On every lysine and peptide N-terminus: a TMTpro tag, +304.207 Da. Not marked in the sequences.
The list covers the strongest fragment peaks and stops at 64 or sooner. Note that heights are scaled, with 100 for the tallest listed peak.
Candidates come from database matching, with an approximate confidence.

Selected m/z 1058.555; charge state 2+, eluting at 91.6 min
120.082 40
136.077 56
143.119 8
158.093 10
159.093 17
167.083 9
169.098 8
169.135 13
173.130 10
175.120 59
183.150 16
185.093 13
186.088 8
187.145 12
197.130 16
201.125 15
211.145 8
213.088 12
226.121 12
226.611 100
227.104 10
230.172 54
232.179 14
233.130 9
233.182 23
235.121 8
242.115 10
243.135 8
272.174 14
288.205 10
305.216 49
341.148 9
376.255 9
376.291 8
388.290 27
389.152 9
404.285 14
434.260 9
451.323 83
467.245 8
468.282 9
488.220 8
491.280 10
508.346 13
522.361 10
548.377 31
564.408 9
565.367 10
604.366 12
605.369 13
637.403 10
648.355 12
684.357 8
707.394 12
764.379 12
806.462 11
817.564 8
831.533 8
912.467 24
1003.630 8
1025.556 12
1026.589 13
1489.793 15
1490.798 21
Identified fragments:
451.32	y1
508.35	y2
565.37	y3
404.29	b1
648.36	b3
376.29	a1
159.09	immonium W
305.22	tag ion
Best match: VEDLSAEWDAMGGK
Certainty: moderate, 65%
Other candidates: HHM[Oxidation]SVWEQRTSQLR as its M+1 isotope, very low, 5%
Measured neutral mass: 2115.095 Da

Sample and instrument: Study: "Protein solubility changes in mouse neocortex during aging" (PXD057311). Sample organism: Mus musculus. Recorded for this sample: run type: fraction series; material: neocortex; fraction: basic pH fraction 64. The sample was digested using trypsin. Fragmentation: HCD; instrument: Orbitrap Exploris 480.